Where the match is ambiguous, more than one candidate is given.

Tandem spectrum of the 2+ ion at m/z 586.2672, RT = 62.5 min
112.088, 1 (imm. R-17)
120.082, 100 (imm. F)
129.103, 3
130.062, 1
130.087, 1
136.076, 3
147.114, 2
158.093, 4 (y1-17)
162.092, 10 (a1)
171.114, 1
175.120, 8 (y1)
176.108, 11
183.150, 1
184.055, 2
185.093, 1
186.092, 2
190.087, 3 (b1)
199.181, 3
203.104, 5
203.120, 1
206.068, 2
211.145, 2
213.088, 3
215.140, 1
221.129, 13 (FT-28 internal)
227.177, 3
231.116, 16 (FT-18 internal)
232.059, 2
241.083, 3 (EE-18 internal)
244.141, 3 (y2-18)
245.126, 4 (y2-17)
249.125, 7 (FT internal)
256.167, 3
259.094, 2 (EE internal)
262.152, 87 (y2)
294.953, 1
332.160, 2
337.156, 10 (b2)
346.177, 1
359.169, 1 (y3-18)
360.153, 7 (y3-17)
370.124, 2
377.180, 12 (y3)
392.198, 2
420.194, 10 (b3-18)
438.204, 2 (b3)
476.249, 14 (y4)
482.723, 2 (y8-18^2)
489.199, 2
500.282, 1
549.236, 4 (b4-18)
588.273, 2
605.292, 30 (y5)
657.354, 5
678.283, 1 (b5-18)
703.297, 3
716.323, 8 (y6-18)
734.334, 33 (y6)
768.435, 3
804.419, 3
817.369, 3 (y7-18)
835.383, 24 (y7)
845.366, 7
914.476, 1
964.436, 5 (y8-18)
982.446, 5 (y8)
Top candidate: (+42.01)-FFTEEVDSR
Estimated confidence: 99%
Theoretical neutral mass: 1170.5193 Da; Mass error: +0.5 ppm; Matched intensity: 83%; Species: Homo sapiens; Observed mass: 1170.520 Da

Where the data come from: Sample from Homo sapiens. The protease used was trypsin. The spectra were recorded with HCD fragmentation.